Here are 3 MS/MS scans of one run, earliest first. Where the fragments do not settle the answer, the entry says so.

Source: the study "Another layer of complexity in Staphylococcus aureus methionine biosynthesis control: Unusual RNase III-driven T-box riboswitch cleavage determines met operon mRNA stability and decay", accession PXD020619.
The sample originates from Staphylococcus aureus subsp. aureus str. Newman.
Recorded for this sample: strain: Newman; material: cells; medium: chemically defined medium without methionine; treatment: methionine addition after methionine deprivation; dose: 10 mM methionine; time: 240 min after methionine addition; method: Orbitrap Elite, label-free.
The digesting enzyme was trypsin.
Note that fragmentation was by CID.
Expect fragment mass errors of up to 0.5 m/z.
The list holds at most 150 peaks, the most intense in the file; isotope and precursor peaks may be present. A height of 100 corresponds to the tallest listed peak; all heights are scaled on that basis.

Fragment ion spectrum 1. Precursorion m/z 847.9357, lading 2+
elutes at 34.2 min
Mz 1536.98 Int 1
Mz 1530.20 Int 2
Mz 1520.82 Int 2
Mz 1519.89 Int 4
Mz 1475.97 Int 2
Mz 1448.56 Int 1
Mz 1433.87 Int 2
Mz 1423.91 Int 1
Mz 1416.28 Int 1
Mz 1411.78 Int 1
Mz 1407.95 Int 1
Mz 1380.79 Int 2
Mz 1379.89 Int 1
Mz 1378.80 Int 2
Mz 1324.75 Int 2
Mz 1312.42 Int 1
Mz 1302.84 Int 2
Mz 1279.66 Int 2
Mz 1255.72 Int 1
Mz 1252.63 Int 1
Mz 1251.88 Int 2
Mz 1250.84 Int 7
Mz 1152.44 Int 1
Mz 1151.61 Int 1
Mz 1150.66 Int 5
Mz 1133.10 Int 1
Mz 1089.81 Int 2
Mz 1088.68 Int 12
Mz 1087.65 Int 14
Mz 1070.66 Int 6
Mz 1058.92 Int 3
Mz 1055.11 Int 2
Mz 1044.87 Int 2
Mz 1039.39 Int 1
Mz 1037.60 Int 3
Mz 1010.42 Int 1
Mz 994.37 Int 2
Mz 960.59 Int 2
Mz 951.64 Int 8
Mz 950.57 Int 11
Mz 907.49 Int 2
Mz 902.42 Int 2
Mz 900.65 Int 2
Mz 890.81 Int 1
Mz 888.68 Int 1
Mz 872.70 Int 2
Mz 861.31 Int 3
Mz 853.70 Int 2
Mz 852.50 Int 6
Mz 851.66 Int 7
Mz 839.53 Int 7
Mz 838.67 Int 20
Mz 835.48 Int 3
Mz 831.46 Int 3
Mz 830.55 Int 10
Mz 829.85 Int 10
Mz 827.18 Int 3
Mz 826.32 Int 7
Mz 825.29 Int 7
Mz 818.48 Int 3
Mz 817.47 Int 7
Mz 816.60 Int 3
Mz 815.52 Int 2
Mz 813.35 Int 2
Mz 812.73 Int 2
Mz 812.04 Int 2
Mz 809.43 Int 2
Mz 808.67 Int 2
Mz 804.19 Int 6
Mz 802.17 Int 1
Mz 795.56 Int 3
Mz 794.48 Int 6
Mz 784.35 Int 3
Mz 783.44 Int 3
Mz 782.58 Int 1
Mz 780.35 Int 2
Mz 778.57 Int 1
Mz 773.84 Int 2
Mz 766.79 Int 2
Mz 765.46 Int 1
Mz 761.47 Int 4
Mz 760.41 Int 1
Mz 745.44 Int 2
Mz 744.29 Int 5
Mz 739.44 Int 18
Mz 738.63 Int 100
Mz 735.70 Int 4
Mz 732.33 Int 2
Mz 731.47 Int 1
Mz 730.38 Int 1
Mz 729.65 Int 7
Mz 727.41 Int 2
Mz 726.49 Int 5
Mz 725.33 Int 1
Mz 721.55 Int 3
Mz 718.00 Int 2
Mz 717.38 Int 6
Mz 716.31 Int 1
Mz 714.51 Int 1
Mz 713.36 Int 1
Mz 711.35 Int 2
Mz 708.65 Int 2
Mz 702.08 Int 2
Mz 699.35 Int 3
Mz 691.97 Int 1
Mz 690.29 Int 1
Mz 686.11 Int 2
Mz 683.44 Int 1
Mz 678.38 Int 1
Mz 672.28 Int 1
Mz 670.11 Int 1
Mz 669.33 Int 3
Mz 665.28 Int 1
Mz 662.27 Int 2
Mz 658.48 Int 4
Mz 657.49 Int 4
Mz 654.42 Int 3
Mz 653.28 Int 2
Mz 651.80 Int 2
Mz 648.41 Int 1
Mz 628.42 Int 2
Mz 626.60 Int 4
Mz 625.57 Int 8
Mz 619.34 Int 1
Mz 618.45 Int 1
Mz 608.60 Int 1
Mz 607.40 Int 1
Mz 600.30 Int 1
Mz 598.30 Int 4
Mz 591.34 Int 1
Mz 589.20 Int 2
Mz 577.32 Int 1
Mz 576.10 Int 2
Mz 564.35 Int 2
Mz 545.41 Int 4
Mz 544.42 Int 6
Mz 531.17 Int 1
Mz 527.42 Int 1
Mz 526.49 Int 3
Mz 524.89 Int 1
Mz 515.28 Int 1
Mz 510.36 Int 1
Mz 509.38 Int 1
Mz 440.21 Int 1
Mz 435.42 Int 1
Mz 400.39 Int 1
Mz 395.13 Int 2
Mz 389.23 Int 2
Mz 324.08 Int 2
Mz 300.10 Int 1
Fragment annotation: 589.20 -> b5-H2O | 657.49 -> y5 | 726.49 -> b6-H2O | 738.63 -> y12++ | 744.29 -> b6 | 745.44 -> b6 isotope | 794.48 -> y6 | 795.56 -> y6 isotope | 825.29 -> b7-H2O | 838.67 -> precursor-H2O++ | 851.66 -> y7 | 950.57 -> y8 | 951.64 -> y8 isotope | 1037.60 -> b9 | 1070.66 -> y9-NH3 | 1087.65 -> y9 | 1088.68 -> y9 isotope | 1150.66 -> b10 | 1151.61 -> b10 isotope | 1475.97 -> y12 | 1519.89 -> b13 | 1520.82 -> b13 isotope
Top candidate: SMPQYHVGHIQQIR as its M+1 isotope
ID confidence: confident, 99%

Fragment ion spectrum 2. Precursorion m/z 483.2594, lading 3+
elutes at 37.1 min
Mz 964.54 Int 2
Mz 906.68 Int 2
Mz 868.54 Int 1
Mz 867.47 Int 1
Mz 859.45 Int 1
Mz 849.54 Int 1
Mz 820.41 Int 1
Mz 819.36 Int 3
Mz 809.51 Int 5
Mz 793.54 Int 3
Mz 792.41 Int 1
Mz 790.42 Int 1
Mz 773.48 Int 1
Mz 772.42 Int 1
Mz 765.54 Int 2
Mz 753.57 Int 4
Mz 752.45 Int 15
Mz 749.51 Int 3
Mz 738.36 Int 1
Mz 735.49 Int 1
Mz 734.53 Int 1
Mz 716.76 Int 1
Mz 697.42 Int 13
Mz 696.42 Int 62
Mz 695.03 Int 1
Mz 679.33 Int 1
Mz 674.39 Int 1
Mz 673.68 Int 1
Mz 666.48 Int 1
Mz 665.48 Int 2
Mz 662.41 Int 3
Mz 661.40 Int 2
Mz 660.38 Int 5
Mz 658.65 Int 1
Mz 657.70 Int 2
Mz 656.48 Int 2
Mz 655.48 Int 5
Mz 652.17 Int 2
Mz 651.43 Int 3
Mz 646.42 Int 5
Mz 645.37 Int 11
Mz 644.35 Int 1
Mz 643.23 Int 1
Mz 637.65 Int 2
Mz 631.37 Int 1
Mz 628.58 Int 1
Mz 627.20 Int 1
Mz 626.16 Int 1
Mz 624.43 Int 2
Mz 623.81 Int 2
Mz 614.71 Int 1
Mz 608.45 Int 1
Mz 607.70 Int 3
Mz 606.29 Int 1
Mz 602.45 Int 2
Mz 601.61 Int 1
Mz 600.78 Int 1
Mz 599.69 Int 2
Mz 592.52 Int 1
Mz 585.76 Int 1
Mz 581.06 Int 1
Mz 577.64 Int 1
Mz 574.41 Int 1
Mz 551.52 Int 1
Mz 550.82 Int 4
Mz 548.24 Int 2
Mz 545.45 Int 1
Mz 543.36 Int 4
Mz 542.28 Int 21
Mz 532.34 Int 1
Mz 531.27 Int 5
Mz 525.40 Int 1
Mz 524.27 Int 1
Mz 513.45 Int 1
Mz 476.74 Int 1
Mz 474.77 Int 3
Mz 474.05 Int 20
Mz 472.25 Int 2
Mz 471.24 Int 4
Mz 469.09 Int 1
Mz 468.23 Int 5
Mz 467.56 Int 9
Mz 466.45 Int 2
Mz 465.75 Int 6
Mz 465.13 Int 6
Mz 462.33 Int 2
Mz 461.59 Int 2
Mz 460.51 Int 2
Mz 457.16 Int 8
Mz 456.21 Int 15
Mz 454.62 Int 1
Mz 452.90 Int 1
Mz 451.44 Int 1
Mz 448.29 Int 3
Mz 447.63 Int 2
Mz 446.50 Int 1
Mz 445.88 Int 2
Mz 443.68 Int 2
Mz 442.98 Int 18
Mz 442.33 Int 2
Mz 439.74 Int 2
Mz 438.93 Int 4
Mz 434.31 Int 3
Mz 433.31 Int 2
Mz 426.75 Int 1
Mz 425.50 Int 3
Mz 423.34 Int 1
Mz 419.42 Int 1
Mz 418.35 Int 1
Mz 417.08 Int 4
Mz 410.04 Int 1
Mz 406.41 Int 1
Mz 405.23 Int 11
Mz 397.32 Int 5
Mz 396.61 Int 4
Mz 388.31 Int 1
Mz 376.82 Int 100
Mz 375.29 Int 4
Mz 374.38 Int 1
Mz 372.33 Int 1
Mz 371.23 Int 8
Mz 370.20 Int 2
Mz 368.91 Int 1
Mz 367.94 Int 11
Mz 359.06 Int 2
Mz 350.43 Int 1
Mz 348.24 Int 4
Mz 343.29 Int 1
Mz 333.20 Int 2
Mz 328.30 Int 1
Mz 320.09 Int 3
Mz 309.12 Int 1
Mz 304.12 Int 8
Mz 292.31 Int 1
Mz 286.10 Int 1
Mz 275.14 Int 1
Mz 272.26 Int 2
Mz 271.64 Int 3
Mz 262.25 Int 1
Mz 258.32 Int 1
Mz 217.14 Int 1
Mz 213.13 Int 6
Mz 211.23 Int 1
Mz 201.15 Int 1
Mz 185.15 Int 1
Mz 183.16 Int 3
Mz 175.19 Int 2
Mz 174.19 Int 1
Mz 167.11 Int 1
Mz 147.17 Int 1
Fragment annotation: 271.64 -> y4++ | 348.24 -> y3 | 367.94 -> y6-H2O++ or b9+++ | 371.23 -> b3 | 372.33 -> b3 isotope | 376.82 -> y6++ | 397.32 -> b7++ | 434.31 -> y7++ | 474.05 -> y8-H2O++ | 542.28 -> y4 | 543.36 -> y4 isotope | 550.82 -> b9++ | 651.43 -> b11++ | 655.48 -> y5 | 656.48 -> y5 isotope | 696.42 -> b6 | 697.42 -> b6 isotope | 752.45 -> y6 | 753.57 -> y6 isotope | 793.54 -> b7
Top candidate: RDVLPDPIH(+57.02)NSK
ID confidence: likely, 75%

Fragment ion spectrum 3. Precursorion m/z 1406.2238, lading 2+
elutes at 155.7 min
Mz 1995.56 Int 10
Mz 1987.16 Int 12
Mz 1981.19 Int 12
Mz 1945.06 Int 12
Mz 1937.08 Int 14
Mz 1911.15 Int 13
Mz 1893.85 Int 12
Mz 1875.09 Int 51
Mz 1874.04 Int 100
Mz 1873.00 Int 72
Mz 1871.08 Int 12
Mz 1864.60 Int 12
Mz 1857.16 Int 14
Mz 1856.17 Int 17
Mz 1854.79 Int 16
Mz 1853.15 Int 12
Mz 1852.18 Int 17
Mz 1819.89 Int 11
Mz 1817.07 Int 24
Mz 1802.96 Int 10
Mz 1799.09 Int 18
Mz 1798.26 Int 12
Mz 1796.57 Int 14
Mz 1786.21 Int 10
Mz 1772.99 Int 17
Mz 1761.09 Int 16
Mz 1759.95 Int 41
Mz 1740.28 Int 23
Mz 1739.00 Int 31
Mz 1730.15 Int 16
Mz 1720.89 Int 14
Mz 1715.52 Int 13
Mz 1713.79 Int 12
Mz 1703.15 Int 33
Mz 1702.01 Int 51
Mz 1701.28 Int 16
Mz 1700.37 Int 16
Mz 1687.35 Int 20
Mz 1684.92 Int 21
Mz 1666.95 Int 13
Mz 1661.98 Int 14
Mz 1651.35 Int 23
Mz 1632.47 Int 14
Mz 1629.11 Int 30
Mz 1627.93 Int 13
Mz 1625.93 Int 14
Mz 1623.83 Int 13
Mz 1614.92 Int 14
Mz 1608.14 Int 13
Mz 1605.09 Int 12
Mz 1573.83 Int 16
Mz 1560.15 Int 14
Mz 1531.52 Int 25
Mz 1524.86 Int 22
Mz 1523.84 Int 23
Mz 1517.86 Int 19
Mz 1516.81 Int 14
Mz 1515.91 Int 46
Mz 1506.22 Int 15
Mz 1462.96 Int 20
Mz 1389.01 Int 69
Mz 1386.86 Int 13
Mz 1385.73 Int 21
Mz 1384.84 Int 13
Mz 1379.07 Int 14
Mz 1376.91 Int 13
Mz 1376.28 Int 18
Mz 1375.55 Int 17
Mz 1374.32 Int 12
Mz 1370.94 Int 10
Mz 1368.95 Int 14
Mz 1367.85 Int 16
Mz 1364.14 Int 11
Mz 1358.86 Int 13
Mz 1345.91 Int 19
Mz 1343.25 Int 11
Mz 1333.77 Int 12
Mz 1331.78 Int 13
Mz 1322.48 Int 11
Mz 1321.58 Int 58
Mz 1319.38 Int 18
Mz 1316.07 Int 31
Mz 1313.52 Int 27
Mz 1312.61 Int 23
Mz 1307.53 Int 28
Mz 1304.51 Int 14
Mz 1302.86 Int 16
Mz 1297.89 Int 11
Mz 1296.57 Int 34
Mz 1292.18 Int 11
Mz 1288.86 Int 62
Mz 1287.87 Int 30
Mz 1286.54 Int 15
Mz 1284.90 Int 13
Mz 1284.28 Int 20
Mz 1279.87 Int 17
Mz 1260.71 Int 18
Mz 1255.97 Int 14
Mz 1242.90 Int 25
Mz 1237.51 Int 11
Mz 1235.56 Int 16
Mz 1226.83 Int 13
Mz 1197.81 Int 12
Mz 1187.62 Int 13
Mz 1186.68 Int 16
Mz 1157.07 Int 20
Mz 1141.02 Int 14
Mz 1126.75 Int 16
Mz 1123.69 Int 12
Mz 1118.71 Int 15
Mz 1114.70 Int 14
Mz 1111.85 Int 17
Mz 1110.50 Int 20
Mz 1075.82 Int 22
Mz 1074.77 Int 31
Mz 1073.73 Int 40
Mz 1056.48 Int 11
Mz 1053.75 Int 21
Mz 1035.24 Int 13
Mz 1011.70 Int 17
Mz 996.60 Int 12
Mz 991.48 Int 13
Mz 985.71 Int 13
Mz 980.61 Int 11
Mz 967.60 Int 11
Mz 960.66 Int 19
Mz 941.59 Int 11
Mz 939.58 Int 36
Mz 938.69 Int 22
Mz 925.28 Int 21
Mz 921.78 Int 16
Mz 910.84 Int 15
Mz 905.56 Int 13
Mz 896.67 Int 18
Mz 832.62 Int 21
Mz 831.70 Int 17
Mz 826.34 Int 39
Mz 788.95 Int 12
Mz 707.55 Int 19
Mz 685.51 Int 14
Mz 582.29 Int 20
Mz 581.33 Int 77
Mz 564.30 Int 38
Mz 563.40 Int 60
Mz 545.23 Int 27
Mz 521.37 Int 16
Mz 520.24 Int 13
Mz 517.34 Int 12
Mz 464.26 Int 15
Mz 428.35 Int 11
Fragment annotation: 464.26 -> b5-H2O | 521.37 -> y4 | 563.40 -> b6-H2O | 581.33 -> b6 | 582.29 -> b6 isotope | 938.69 -> b9 | 960.66 -> y7 | 967.60 -> a10 | 1073.73 -> y8 | 1074.77 -> y8 isotope | 1186.68 -> y9 | 1187.62 -> y9 isotope | 1287.87 -> y10 | 1321.58 -> y23++ | 1370.94 -> y24++ | 1384.84 -> y11-H2O | 1515.91 -> y12 | 1516.81 -> y12 isotope | 1625.93 -> b16 | 1684.92 -> y14-NH3 | 1702.01 -> y14 | 1703.15 -> y14 isotope | 1739.00 -> b17 | 1817.07 -> y15 | 1874.04 -> y16 | 1875.09 -> y16 isotope | 1981.19 -> b19 | 1987.16 -> y17
Top candidate: AVHSSVPFIGDN(+0.98)AIDTLLEFYNLFK
ID confidence: likely, 65%